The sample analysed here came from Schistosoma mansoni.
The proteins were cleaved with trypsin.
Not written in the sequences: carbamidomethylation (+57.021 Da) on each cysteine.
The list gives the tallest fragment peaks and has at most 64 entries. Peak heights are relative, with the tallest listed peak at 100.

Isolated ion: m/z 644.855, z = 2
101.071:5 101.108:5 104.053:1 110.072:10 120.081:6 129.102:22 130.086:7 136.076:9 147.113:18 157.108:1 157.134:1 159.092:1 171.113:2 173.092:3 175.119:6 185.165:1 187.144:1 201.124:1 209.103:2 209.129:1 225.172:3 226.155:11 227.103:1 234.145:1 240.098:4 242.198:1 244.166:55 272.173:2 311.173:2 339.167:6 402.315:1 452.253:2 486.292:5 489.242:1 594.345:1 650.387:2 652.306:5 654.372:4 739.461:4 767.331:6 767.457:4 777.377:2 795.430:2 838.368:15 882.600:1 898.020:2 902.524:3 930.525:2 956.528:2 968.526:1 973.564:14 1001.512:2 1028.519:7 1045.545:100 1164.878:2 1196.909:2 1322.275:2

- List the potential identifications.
  RIPTWIYDPK, 0.99

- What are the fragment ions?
  y1 (147.113) | y2 (244.166) | b5 (654.372) | b6 (767.457) | b7 (930.525) | b8 (1045.545) | y1-H2O (129.102) | y1-NH3 (130.086) | y2-H2O (226.155) | y8-H2O (1001.512) | b8-NH3 (1028.519) | a2 (242.198) | a6 (739.461) | a7 (902.524) | immonium K (101.108) | immonium Y (136.076) | immonium W (159.092)

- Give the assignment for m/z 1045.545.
  Assignment for m/z 1045.545: b8, i.e. the first 8 residues (RIPTWIYD), charge 1+.

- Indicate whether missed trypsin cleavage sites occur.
  Yes, 1; the enzyme did not cut after R1.

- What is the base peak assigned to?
  The peak at m/z 1045.545 comes from b8, that is, the first 8 residues (RIPTWIYD), charge 1+.